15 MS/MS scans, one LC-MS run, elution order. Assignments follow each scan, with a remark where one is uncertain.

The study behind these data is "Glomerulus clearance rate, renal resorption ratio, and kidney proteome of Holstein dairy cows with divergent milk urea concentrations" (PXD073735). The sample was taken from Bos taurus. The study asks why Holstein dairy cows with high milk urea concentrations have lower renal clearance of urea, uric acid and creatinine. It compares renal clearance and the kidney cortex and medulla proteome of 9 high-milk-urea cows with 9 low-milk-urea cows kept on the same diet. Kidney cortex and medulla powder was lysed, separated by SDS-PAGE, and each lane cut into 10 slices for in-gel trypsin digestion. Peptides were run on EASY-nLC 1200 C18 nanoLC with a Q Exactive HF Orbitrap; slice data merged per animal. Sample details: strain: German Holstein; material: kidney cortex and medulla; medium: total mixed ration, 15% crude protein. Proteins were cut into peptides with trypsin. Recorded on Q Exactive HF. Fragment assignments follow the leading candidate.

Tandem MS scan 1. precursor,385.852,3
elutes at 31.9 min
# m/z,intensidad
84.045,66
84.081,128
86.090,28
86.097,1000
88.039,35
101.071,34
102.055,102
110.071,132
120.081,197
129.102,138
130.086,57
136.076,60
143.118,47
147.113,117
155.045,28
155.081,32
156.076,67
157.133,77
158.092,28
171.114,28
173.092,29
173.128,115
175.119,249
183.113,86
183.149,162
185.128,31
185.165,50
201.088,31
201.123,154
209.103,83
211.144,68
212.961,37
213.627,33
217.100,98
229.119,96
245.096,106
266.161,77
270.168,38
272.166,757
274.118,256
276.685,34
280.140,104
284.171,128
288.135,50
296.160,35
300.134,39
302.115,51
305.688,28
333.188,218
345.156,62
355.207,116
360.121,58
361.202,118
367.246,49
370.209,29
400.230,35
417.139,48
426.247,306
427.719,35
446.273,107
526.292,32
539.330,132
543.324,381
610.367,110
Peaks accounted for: y1 at 147.113, y2 at 284.171, y3 at 355.207, y4 at 426.247, y4^2 at 213.627, y5 at 539.330, y5^2 at 270.168, y6 at 610.367, y6^2 at 305.688, y7^2 at 370.209, y8^2 at 427.719, b2 at 155.045, b3 at 302.115, b4 at 417.139, y1-H2O at 129.102, y1-NH3 at 130.086, y2-H2O at 266.161, y7-H2O^2 at 361.202, a3 at 274.118, int AL-CO at 157.133, int EA-CO at 173.092, int AL at 185.128, int EA at 201.088, int AH at 209.103, int AAH at 280.140, int N[Ammonia-loss]FD at 360.121, immonium E-H2O at 84.045, immonium K-NH3 at 84.081, immonium L/I at 86.097, immonium D at 88.039, immonium E at 102.055, immonium H at 110.071, immonium F at 120.081
Best hit: GN[Ammonia-loss]FDEALAAHK 70%
Neutral mass: 1154.534 Da

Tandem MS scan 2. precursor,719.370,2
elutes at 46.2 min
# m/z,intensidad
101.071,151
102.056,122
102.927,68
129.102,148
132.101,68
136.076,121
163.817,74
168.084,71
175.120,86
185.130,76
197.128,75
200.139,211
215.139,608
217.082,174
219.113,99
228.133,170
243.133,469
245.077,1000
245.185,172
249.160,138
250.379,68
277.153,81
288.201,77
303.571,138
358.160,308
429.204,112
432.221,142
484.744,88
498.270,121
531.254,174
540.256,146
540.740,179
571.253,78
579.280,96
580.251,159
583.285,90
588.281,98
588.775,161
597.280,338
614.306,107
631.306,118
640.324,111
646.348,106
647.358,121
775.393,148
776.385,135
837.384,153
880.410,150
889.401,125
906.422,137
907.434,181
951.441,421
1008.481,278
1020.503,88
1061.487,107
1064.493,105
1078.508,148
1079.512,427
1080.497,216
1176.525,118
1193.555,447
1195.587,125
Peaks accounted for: y1 at 132.101, y2 at 245.185, y11 at 1195.587, b2 at 243.133, b6 at 614.306, b8 at 880.410, b9 at 951.441, b10 at 1079.512, b10^2 at 540.256, b11 at 1193.555, b11^2 at 597.280, y9-NH3 at 1020.503, b10-H2O at 1061.487, b10-H2O^2 at 531.254, b11-NH3 at 1176.525, b11-H2O^2 at 588.281, b11-NH3^2 at 588.775, a2 at 215.139, immonium Q at 101.071, immonium E at 102.056
Best hit: LEGTNVHEAQNIL 99%
PTMs: none | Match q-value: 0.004 | Neutral mass: 1436.725 Da

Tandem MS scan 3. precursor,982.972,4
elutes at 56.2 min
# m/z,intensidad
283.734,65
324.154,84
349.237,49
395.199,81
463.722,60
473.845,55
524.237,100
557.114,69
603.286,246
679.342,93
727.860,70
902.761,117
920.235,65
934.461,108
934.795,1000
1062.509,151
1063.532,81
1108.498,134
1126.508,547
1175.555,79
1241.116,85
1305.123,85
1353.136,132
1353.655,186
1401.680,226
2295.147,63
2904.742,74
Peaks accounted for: y12^2 at 727.860, y16^2 at 934.461, y19^2 at 1062.509, y25^2 at 1353.136, y26^2 at 1401.680, y26^3 at 934.795, b6 at 603.286, b9^2 at 463.722, b11 at 1126.508, y21-NH3^2 at 1175.555, b11-H2O at 1108.498, int PPE at 324.154, int PPEAE at 524.237
Best hit: HPEAPAPPEAEPPGALQDGAQGLQDDRPQVEEPESLR picked at isotope +1 55%
Neutral mass: 3927.859 Da (M+1 peak)

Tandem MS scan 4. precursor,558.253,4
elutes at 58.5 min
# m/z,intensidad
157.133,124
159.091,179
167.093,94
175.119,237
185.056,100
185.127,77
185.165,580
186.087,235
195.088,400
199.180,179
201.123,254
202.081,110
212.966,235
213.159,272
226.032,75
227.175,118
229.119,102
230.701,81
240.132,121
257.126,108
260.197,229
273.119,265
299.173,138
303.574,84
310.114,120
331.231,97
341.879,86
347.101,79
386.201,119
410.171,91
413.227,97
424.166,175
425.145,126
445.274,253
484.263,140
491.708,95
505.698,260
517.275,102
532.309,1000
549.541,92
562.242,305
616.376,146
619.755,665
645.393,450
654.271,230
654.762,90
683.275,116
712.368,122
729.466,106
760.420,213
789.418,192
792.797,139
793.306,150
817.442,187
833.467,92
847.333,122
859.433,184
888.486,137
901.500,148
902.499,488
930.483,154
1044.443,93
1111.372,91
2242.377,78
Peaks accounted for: y2 at 260.197, y3 at 331.231, y4 at 445.274, y5 at 532.309, y6 at 645.393, y7 at 760.420, y8 at 817.442, b2 at 195.088, b3 at 310.114, b4 at 425.145, b8 at 847.333, b8^2 at 424.166, b9^2 at 505.698, b10^2 at 562.242, b11^2 at 619.755, b14^2 at 792.797, a2 at 167.093, int AL-CO at 157.133, int AL at 185.127, int NA at 186.087, int LS at 201.123, int SN at 202.081, int DL at 229.119, int SNA at 273.119, int NAL at 299.173, int DC[Propionamide]G at 347.101, int LSNA at 386.201, b14^2+i at 793.306
Best hit: GHDDLGDHYLDC[Propionamide]GDLSNALK picked at isotope +1 99%
PTMs: propionamide on C12 | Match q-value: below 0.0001 | Protein match: COP9 signalosome complex subunit 1 (GPS1, A0AAA9S1F3) | Neutral mass: 2228.983 Da (M+1 peak)

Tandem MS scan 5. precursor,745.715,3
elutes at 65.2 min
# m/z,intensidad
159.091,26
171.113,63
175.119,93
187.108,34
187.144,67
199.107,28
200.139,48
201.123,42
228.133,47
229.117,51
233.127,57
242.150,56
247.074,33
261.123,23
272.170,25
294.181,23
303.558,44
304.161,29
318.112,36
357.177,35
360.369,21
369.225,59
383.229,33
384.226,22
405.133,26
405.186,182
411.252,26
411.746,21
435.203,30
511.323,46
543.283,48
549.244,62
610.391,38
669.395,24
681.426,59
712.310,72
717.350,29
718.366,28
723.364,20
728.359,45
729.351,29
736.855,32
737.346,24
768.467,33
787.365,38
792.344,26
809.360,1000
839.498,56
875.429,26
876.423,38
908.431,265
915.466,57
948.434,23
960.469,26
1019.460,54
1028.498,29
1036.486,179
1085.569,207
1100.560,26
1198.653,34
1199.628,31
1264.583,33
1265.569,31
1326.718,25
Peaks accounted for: y1 at 175.119, y2 at 304.161, y3 at 435.203, y4 at 549.244, y5 at 712.310, y6 at 809.360, y6^2 at 405.186, y7 at 908.431, y8 at 1036.486, y10 at 1264.583, b2 at 171.113, b6 at 610.391, b7 at 681.426, b8 at 768.467, b9 at 839.498, b11 at 1085.569, b11^2 at 543.283, b12 at 1198.653, b13 at 1326.718, y6-NH3 at 792.344, y8-NH3 at 1019.460, b9-H2O^2 at 411.252, b9-NH3^2 at 411.746, int PT at 199.107, int QV-CO at 200.139, int DI-CO at 201.123, int QV at 228.133, int DI at 229.117, int PY-CO at 233.127, int IQ at 242.150, int MD at 247.074, int PY at 261.123, int AMD at 318.112, int DIQ at 357.177, int PTLA at 383.229
Best hit: AVKPTLASAMDIQVPYNMER picked at isotope +1 99%
PTMs: none | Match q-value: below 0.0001 | Protein match: Threonine synthase-like 2 (THNSL2, A0AAA9S0R8) | Neutral mass: 2234.123 Da (M+1 peak)

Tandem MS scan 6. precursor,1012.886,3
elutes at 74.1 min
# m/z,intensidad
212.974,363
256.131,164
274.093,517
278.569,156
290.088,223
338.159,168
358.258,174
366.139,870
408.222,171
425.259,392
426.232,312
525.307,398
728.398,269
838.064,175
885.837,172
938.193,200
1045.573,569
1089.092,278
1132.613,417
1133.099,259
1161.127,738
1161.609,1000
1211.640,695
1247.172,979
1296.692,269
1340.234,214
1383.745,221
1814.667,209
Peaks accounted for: y3 at 425.259, y10 at 1132.613, y19^2 at 1045.573, y20^2 at 1089.092, y22^2 at 1161.127, y23^2 at 1211.640, y24^2 at 1247.172, y25^2 at 1296.692, y26^2 at 1340.234, y27^2 at 1383.745, b5-H2O at 426.232, b6-H2O at 525.307
Best hit: AVVSSVATGSSPGVILTTYLRPGGQPDLHR picked at isotope +1 90%
PTMs: none | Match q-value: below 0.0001 | Protein match: Multidrug and toxin extrusion protein (SLC47A2, A0A3Q1MWZ9) | Neutral mass: 3035.636 Da (M+1 peak)

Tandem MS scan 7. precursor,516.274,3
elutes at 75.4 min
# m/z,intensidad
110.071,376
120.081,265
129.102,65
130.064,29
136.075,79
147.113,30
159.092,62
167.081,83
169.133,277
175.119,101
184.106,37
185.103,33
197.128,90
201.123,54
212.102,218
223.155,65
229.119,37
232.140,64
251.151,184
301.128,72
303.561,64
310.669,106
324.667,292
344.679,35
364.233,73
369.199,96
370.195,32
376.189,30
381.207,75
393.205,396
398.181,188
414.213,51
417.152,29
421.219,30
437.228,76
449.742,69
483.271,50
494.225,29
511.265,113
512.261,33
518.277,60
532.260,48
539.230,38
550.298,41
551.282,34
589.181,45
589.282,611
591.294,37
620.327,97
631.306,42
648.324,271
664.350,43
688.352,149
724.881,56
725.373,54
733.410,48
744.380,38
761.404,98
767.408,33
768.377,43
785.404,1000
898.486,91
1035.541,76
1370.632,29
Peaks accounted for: none made
Best hit: no peptide assigned
Neutral mass: 1545.800 Da

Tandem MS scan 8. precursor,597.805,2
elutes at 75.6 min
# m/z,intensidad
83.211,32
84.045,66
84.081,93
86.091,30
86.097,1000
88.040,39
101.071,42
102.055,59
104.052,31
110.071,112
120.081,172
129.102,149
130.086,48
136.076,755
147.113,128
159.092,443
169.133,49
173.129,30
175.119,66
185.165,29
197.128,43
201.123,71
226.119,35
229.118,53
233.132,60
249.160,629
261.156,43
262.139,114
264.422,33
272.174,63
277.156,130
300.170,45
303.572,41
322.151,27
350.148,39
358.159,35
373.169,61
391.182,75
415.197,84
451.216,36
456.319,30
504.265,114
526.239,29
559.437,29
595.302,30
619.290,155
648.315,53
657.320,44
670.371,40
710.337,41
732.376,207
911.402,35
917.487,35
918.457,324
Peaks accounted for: y1 at 147.113, y2 at 262.139, y3 at 391.182, y4 at 504.265, y5 at 619.290, y6 at 732.376, y7 at 918.457, b2 at 277.156, y1-H2O at 129.102, y1-NH3 at 130.086, y3-H2O at 373.169, y7-NH3^2 at 451.216, a2 at 249.160, int LD-CO at 201.123, int LD at 229.118, int WL-CO at 272.174, int WL at 300.170, int YW at 350.148, int DIE at 358.159, int WLD at 415.197, immonium E-H2O at 84.045, immonium K-NH3 at 84.081, immonium L/I at 86.097, immonium D at 88.040, immonium E at 102.055, immonium Y at 136.076, immonium W at 159.092
Best hit: LYWLDIEN[Deamidated]K 98%
PTMs: deamidation on N8 | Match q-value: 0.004 | Protein match: Low-density lipoprotein receptor-related protein 2 (LRP2, F1N6H1) | Neutral mass: 1193.595 Da

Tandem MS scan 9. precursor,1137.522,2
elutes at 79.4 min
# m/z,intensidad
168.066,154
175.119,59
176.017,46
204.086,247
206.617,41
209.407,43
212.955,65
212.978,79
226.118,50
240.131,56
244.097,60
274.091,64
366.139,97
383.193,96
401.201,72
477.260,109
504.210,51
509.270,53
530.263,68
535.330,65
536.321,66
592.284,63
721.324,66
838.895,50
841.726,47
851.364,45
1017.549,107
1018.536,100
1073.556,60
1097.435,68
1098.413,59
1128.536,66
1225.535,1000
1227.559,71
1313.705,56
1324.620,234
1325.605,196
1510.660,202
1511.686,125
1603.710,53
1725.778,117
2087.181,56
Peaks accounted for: y3 at 477.260, y4 at 592.284, y5 at 721.324, y9 at 1225.535, y10 at 1324.620, y11 at 1510.660, y13 at 1725.778, b4 at 401.201, b4-H2O at 383.193, b5-H2O at 530.263, b10-NH3 at 1128.536
Best hit: GEITFSQWVPFMEEDC[Propionamide]RK picked at isotope +1 90%
PTMs: propionamide on C16 | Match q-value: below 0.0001 | Protein match: Epoxide hydrolase 2 (EPHX2, A0ABI0NXD2) | Neutral mass: 2273.029 Da (M+1 peak)

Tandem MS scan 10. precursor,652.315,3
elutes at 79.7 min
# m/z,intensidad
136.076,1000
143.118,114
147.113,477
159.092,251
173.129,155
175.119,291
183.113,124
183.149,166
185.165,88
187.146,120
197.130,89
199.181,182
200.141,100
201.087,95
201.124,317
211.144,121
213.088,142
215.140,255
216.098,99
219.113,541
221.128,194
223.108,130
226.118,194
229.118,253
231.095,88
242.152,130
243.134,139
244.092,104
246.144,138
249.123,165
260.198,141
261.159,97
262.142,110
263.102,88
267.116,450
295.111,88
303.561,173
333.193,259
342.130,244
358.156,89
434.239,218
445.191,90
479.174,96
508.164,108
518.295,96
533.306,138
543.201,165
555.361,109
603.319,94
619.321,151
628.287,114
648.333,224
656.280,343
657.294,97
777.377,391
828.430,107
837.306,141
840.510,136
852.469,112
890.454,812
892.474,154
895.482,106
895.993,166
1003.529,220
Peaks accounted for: y1 at 147.113, y2 at 333.193, y3 at 434.239, y4 at 533.306, y5 at 648.333, y6 at 777.377, y7 at 890.454, b2 at 295.111, b7 at 837.306, a2 at 267.116, int PED at 342.130, int EDVT at 445.191, int PEDSN at 543.201, immonium Y at 136.076, immonium W at 159.092
Best hit: YMPEDSNLILEDVTWK picked at isotope +2 98%
PTMs: none | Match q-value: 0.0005 | Neutral mass: 1953.923 Da (M+2 peak)

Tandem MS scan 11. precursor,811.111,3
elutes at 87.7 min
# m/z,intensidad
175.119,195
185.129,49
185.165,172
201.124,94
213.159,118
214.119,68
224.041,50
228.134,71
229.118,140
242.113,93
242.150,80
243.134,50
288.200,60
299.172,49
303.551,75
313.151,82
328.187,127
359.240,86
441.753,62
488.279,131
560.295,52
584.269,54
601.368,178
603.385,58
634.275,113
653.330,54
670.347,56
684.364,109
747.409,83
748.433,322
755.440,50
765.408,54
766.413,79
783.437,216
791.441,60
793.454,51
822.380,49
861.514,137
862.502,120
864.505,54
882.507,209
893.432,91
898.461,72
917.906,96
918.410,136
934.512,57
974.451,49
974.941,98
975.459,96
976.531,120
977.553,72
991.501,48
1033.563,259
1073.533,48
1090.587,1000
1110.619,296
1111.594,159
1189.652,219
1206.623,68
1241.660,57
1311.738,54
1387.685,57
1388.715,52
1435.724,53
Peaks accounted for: y1 at 175.119, y2 at 288.200, y3 at 359.240, y4 at 488.279, y5 at 601.368, y6 at 748.433, y7 at 861.514, y8 at 976.531, y9 at 1033.563, y10 at 1090.587, y11 at 1189.652, y13 at 1435.724, b2 at 213.159, b8 at 684.364, b9 at 783.437, b10 at 882.507, b12 at 1110.619, b13 at 1241.660, b9-NH3 at 766.413, b10-H2O at 864.505, a2 at 185.165, a9 at 755.440, int AL at 185.129, int ID-CO at 201.124, int VN at 214.119, int ID at 229.118, int LE at 243.134, int VID at 328.187
Best hit: LVGSGGVNVVIDMVGGDIFLEALR picked at isotope +1 99%
PTMs: none | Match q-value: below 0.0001 | Neutral mass: 2430.311 Da (M+1 peak)

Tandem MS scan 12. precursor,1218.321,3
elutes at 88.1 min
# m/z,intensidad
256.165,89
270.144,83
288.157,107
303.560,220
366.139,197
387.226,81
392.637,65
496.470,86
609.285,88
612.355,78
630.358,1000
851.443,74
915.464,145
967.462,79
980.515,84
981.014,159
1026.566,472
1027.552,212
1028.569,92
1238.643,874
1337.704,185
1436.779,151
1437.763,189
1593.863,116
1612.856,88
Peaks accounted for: y6 at 630.358, y10 at 1026.566, y12 at 1238.643, y13 at 1337.704, y14 at 1436.779, b3 at 288.157, b4 at 387.226, b15 at 1612.856, b18^2 at 980.515, b3-H2O at 270.144, b17-NH3^2 at 915.464, int VGV at 256.165, int PDPDAL at 609.285, b18^2+i at 981.014
Best hit: SSLVSQIFVHGESLQSFLVGVVVPDPDALPPFAAK picked at isotope +2 85%
PTMs: none | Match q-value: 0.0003 | Protein match: Long-chain-fatty-acid--CoA ligase (ACSL5, A0AAA9U1A1) | Neutral mass: 3651.941 Da (M+2 peak)

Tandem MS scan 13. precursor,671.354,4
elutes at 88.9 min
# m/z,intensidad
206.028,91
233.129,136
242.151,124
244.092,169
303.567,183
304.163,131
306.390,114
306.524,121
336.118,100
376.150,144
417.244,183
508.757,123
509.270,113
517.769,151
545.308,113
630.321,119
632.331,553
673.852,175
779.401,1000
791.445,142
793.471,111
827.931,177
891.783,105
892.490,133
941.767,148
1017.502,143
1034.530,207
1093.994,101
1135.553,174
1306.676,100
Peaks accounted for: y2 at 304.163, y3 at 417.244, y4 at 545.308, y5 at 632.331, y6 at 779.401, y7 at 892.490, y9 at 1135.553, b7 at 791.445, b9 at 1034.530, b9^2 at 517.769, b12^2 at 673.852, b9-NH3 at 1017.502, b9-H2O^2 at 508.757, int IQ at 242.151, int EN at 244.092
Best hit: QALHLVENEIQASIDQIFSQLER picked at isotope +1 90%
PTMs: none | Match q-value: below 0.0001 | Protein match: Golgi SNAP receptor complex member 2 (GOSR2, F1N652) | Neutral mass: 2681.387 Da (M+1 peak)

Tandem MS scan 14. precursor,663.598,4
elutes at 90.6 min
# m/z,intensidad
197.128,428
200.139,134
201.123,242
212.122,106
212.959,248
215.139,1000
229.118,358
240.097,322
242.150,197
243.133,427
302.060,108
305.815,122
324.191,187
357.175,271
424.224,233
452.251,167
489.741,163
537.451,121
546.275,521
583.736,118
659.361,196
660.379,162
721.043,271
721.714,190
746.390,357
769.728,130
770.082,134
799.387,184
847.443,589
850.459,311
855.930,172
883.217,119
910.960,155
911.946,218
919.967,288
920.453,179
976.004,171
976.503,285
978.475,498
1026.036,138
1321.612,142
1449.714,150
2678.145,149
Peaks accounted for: y4 at 546.275, y5 at 659.361, y6 at 746.390, y7 at 847.443, y7^2 at 424.224, y8 at 978.475, y8^2 at 489.741, y11 at 1321.612, y12 at 1449.714, y15^2 at 919.967, y16^2 at 976.503, y17^2 at 1026.036, b2 at 243.133, y15-H2O^2 at 910.960, b3-H2O at 324.191, a2 at 215.139, int SL at 201.123, int VE at 229.118, int VEQ at 357.175
Best hit: EIVEQVIQ[Deamidated]LFKDEVMTSLSHFR picked at isotope +2 65%; alternatively EIVEQVIQLFKDEVMTSLSHFR picked at isotope +3 15%; alternatively EIVEQ[Deamidated]VIQLFKDEVMTSLSHFR picked at isotope +2 5%
Deamidation and a 13C precursor both add about 1 Da.
Protein match: Hydroxylysine kinase (HYKK, A5PJU6) | Neutral mass: 2650.363 Da (M+2 peak)

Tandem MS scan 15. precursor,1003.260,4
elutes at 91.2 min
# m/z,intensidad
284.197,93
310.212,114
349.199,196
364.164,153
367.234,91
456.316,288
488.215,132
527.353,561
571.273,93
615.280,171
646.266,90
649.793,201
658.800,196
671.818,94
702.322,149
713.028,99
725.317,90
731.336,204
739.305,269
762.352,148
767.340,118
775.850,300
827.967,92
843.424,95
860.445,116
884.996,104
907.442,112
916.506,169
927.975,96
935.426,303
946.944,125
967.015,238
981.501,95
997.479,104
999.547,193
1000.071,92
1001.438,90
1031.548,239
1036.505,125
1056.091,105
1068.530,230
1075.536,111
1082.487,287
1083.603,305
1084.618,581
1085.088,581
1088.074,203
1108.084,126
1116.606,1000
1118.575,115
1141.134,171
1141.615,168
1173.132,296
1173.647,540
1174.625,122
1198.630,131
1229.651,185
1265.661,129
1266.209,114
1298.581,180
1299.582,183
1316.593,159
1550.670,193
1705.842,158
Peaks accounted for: y4 at 456.316, y5 at 527.353, y10 at 1083.603, y11 at 1198.630, y16^2 at 916.506, y17^2 at 967.015, y18^2 at 1031.548, y19^2 at 1088.074, y20^2 at 1116.606, y21^2 at 1173.132, b7 at 739.305, b9 at 935.426, b10 at 1082.487, b11^2 at 615.280, b12 at 1316.593, b12^2 at 658.800, b14 at 1550.670, b14^2 at 775.850, y18-CH4SO^2 at 999.547, y19-CH4SO^2 at 1056.091, y20-NH3^2 at 1108.084, y21-CH4SO^2 at 1141.134, b12-H2O at 1298.581, b12-NH3 at 1299.582, b12-H2O^2 at 649.793, b13-H2O^2 at 731.336, b14-NH3^2 at 767.340, int ILG at 284.197, int PIV at 310.212
Best hit: GSDVEHNPVFFSYAILGLETIM[Oxidation]LFIDGDRIDAPIVK picked at isotope +2 90%
PTMs: oxidation on M22 | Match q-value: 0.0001 | Protein match: Xaa-Pro aminopeptidase 1 (XPNPEP1, Q1JPJ2) | Neutral mass: 4009.011 Da (M+2 peak)